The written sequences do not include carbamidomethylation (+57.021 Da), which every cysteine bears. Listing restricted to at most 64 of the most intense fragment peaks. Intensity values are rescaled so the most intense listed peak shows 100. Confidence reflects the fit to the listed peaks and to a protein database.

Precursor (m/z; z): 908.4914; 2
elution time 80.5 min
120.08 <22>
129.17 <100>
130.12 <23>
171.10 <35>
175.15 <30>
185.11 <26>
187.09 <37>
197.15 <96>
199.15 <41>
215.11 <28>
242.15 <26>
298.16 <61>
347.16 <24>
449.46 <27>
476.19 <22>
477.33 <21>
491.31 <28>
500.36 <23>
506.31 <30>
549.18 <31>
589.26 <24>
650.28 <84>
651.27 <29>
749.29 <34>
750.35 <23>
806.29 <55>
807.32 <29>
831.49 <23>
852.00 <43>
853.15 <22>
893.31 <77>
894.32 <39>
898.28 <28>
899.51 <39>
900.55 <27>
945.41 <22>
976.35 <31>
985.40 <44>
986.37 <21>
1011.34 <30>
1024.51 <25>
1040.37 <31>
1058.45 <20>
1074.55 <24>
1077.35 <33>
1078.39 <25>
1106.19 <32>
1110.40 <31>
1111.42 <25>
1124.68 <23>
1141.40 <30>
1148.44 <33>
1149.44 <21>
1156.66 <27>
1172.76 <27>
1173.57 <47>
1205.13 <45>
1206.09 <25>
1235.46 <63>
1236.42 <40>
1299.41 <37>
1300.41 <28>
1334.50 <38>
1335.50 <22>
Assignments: 347.16 [y3+ +SLK]; 476.19 [y4+ +E]; 589.26 [y5+ +L]; 831.49 [y7+ +EL]; 945.41 [y8+ +N]; 1058.45 [y9+ +L]; 852.00 [y15++]; 242.15 [b2+ +LK]; 985.40 [b9+]; 129.17 [y1-H2O+]; 899.51 [precursor-H2O++]; 986.37 [b9+ iso1]
Ranking: {"LKGTNDELNELLESLK": 0.90}
Modified residues: none
Precursor error: +3.1 ppm
Explained intensity: 18%
Precursor neutral mass: 1814.968 Da
Stretches of unproven order: G3-E7, E10-L11, S14-K16

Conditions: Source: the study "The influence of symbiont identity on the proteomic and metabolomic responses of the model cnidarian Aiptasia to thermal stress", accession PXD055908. Material from Exaiptasia diaphana was analysed. Experimental condition: material: host tissue fraction (symbionts removed). Digestion was done with trypsin. The measurements used Orbitrap Fusion Lumos as the mass spectrometer and HCD for fragmentation. Fragment m/z values are accurate only to about 0.5.